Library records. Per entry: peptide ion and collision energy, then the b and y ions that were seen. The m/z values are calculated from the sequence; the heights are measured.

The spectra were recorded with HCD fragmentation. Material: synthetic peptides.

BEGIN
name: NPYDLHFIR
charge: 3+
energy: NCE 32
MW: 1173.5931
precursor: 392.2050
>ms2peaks
175.119 23% "y1+"
212.103 1% "b2+"
218.139 1% "y3++"
286.669 89% "y4++"
288.203 24% "y2+"
343.211 30% "y5++"
400.724 45% "y6++"
435.271 100% "y3+"
482.256 13% "y7++"
490.193 1% "b4+"
530.782 1% "y8++"
572.330 33% "y4+"
685.414 10% "y5+"
800.441 11% "y6+"
963.505 4% "y7+"
END

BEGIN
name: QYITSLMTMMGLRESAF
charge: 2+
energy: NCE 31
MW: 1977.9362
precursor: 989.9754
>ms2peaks
166.086 8% "y1+"
292.129 96% "b2+"
405.213 55% "b3+"
506.261 6% "b4+"
609.299 39% "y5+"
722.383 6% "y6+"
779.405 96% "y7+"
910.445 56% "y8+"
1041.486 53% "y9+"
1142.533 100% "y10+"
1273.574 93% "y11+"
1386.658 38% "y12+"
1473.690 37% "y13+"
1574.738 55% "y14+"
1687.822 9% "y15+"
END

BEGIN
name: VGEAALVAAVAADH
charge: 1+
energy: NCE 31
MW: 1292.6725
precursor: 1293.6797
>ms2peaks
156.077 35% "y1+"
271.104 22% "y2+"
286.140 6% "b3+"
342.141 23% "y3+"
357.177 15% "b4+"
413.178 61% "y4+"
428.214 40% "b5+"
512.246 49% "y5+"
541.298 86% "b6+"
583.283 64% "y6+"
640.366 48% "b7+"
654.321 76% "y7+"
711.404 63% "b8+"
753.389 32% "y8+"
782.441 100% "b9+"
866.473 11% "y9+"
881.509 35% "b10+"
937.510 7% "y10+"
952.546 21% "b11+"
1008.547 8% "y11+"
1023.583 6% "b12+"
1137.590 7% "y12+"
1138.610 8% "b13+"
END

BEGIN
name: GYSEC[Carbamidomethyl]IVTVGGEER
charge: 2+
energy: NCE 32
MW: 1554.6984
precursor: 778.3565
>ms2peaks
175.119 18% "y1+"
221.092 12% "b2+"
304.162 15% "y2+"
308.124 11% "b3+"
490.226 10% "y4+"
547.247 62% "y5+"
646.315 29% "y6+"
710.281 2% "b6+"
747.363 90% "y7+"
809.350 2% "b7+"
846.432 100% "y8+"
959.516 34% "y9+"
1119.546 41% "y10+"
1248.589 8% "y11+"
1335.621 10% "y12+"
END

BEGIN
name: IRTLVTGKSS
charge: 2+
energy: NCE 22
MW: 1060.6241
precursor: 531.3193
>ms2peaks
106.050 1% "y1+"
193.082 25% "y2+"
270.192 4% "b2+"
321.177 5% "y3+"
371.235 1% "b7++"
371.240 1% "b3+"
378.198 8% "y4+"
435.282 52% "b8++"
478.798 100% "b9++"
479.246 8% "y5+"
484.324 5% "b4+"
578.314 3% "y6+"
583.393 34% "b5+"
684.440 22% "b6+"
741.462 23% "b7+"
792.446 2% "y8+"
869.557 20% "b8+"
END

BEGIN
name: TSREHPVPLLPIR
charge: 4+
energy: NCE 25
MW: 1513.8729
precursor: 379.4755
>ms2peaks
175.119 12% "y1+"
193.132 23% "y3++"
249.674 1% "y4++"
288.203 10% "y2+"
306.148 1% "b5++"
354.675 4% "b6++"
385.256 100% "y3+"
404.209 58% "b7++"
452.735 26% "b8++"
498.340 2% "y4+"
509.277 69% "b9++"
565.819 2% "b10++"
611.290 13% "b5+"
708.342 1% "b6+"
807.411 25% "b7+"
1017.548 1% "b9+"
END

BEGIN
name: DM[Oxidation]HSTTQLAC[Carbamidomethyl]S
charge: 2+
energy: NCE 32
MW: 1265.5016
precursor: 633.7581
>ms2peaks
106.050 2% "y1+"
266.081 100% "y2+"
337.118 10% "y3+"
409.161 17% "b7++"
465.703 18% "b8++"
487.161 9% "b4+"
501.221 5% "b9++"
588.208 9% "b5+"
689.256 11% "b6+"
817.315 59% "b7+"
930.399 39% "b8+"
1001.436 37% "b9+"
END

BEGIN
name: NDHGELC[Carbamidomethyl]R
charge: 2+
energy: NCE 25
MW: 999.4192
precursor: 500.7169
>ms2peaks
175.119 3% "y1+"
230.077 3% "b2+"
335.150 2% "y2+"
367.136 11% "b3+"
386.182 100% "y6++"
424.158 3% "b4+"
443.695 17% "y7++"
448.234 6% "y3+"
553.200 3% "b5+"
577.276 5% "y4+"
634.298 40% "y5+"
666.284 2% "b6+"
771.357 9% "y6+"
826.315 2% "b7+"
886.384 1% "y7+"
END

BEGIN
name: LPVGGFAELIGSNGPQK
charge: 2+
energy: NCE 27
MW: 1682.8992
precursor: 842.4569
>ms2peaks
147.113 7% "y1+"
211.144 40% "b2+"
275.171 1% "y2+"
310.213 19% "b3+"
367.234 11% "b4+"
372.224 8% "y3+"
424.255 8% "b5+"
429.246 14% "y4+"
571.324 18% "b6+"
630.321 13% "y6+"
642.361 13% "b7+"
687.342 66% "y7+"
737.388 5% "y15++"
771.404 24% "b8+"
785.915 100% "y16++"
800.426 35% "y8+"
884.488 24% "b9+"
913.510 29% "y9+"
997.572 19% "b10+"
1042.553 33% "y10+"
1054.593 5% "b11+"
1113.590 38% "y11+"
1141.625 2% "b12+"
1255.668 2% "b13+"
1260.658 15% "y12+"
1312.690 3% "b14+"
1317.680 16% "y13+"
1374.701 56% "y14+"
1473.770 25% "y15+"
1537.801 2% "b16+"
1570.822 3% "y16+"
END

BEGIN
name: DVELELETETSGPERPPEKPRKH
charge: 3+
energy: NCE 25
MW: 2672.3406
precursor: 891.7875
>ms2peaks
156.077 58% "y1+"
215.103 30% "b2+"
269.166 8% "y4++"
344.145 66% "b3+"
457.229 25% "b4+"
494.788 11% "y8++"
586.272 39% "b5+"
685.886 18% "y11++"
699.356 15% "b6+"
714.397 29% "y12++"
757.913 24% "y13++"
808.437 40% "y14++"
828.399 12% "b7+"
872.958 33% "y15++"
923.482 98% "y16++"
988.003 100% "y17++"
1044.545 92% "y18++"
1109.067 80% "y19++"
1165.609 39% "y20++"
1230.130 12% "y21++"
END

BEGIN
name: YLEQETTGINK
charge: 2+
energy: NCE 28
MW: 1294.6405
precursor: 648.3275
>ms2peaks
147.113 10% "y1+"
261.156 27% "y2+"
277.155 71% "b2+"
374.240 4% "y3+"
406.197 18% "b3+"
431.261 21% "y4+"
445.733 4% "y8++"
510.254 9% "y9++"
532.309 20% "y5+"
534.256 8% "b4+"
566.796 7% "y10++"
633.357 34% "y6+"
663.298 5% "b5+"
762.399 37% "y7+"
890.458 45% "y8+"
922.415 4% "b8+"
1019.500 100% "y9+"
1132.584 12% "y10+"
END

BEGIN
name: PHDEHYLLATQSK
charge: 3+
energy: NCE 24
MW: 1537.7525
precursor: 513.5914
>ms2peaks
147.113 10% "y1+"
234.145 8% "y2+"
235.119 19% "b2+"
308.627 30% "b5++"
324.190 5% "y6++"
350.146 9% "b3+"
362.203 5% "y3+"
380.732 4% "y7++"
390.159 92% "b6++"
446.701 97% "b7++"
462.263 8% "y8++"
479.188 5% "b4+"
503.243 43% "b8++"
530.793 4% "y9++"
534.288 63% "y5+"
538.762 12% "b9++"
589.285 5% "b10++"
595.314 13% "y10++"
616.247 49% "b5+"
647.372 100% "y6+"
652.828 37% "y11++"
696.831 5% "b12++"
721.357 43% "y12++"
760.456 50% "y7+"
779.311 11% "b6+"
892.395 7% "b7+"
923.520 13% "y8+"
END